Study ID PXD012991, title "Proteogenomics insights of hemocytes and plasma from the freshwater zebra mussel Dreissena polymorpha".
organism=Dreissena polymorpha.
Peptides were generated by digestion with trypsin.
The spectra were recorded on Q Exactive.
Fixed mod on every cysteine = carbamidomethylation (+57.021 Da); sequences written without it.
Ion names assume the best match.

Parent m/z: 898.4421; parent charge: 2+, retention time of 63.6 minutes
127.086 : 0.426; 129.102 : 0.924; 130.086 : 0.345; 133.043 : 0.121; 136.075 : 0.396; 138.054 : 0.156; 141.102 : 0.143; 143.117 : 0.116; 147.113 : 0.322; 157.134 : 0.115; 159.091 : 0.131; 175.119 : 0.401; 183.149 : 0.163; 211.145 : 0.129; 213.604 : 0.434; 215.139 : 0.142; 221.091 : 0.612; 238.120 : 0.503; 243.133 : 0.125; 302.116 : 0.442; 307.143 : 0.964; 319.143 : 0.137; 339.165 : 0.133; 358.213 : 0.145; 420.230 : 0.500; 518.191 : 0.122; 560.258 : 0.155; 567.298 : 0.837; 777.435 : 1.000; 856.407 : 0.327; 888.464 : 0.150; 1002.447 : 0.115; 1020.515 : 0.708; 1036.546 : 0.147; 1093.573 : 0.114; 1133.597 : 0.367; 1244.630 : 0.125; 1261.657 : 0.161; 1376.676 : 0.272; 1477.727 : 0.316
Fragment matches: 147.11 [y1] | 307.14 [y2] | 420.23 [y3] | 567.30 [y4] | 777.44 [y6] | 1020.52 [y8] | 1133.60 [y9] | 1261.66 [y10] | 1477.73 [y12] | 319.14 [b2] | 1376.68 [b11] | 129.10 [y1-H2O] | 130.09 [y1-NH3] | 888.46 [y7-H2O] | 1244.63 [y10-NH3] | 302.12 [b2-NH3] | 518.19 [b4-NH3] | 183.15 [int. PI-CO] | 211.15 [int. PI] | 358.21 [int. PIF] | 133.04 [imm. C(cam)]
Sequence: K[Carbamyl]M[Oxidation]TDQINEPIFLCK, 90%
Modified residues: carbamylation on K1 and oxidation on M2; Chemical formula: C77H126N20O25S2; Monoisotopic mass: 1794.8644 Da; Share of listed intensity explained: 64%; Cleavages seen: 9 of 13; Protein: Asparagine--tRNA ligase, cytoplasmic (DPMN_115453, A0A9D4QSH3); Organism: Dreissena polymorpha; Precursor neutral mass: 1794.870 Da; Residues whose order the peaks leave open: K1-M2, T3-D4, N7-E8, P9-I10